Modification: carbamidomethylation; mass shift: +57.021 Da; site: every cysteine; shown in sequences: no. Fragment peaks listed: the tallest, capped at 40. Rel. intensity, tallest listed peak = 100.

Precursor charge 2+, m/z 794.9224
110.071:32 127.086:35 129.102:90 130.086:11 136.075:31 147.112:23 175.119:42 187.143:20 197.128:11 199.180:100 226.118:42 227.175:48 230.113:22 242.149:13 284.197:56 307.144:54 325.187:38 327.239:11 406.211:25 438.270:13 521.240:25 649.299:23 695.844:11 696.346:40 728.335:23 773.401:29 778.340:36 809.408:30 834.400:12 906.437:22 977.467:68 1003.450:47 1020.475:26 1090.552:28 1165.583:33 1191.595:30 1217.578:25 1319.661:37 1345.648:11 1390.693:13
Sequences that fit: unknown
Observed mass: 1587.830 Da

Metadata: Sample from Dreissena polymorpha. The enzyme used for digestion was trypsin. For these measurements the instrument was Q Exactive HF.